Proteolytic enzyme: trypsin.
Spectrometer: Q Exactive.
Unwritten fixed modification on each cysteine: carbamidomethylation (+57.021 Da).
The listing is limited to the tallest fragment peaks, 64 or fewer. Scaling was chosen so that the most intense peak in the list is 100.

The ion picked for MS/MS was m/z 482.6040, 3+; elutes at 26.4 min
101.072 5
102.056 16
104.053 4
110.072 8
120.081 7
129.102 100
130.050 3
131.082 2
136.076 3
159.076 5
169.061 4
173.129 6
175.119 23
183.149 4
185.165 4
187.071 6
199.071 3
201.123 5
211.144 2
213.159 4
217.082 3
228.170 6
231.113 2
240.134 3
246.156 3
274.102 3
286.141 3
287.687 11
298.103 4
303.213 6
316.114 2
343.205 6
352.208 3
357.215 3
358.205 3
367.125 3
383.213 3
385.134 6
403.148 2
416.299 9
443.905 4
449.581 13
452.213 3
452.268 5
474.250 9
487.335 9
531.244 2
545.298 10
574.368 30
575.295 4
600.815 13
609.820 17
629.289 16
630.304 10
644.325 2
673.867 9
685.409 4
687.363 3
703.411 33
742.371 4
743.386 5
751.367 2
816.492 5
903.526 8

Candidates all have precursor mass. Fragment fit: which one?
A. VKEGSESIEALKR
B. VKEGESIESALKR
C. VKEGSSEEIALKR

B
Matched b and y fragment ions: 11 for A, 18 for B and 9 for C.

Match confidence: 0.99
What each peak is:
immonium E	102.056
int SA-28	131.082
int SA	159.076
int EG-18	169.061
int SI-28	173.129
y1	175.119
int EG	187.071
int ES-18	199.071
int SI	201.123
b2-17	211.144
int ES	217.082
b2	228.170
int GES	274.102
y5^2	287.687
int EGE-18	298.103
y2	303.213
int EGE	316.114
y6-18^2	343.205
y6^2	352.208
b3	357.215
int EGES	403.148
y3	416.299
y12^3	449.581
y8^2	452.268
y4	487.335
y10^2	545.298
y5	574.368
y11-18^2	600.815
y11^2	609.820
b6	630.304
y12^2	673.867
y6	703.411
b7	743.386
y7	816.492
y8	903.526
Probable co-eluting peptide: VREEDIQTPMAR/3 at m/z 482.25, with y2 246.156, y4 474.250, y5 575.295, b5 629.289, b6 742.371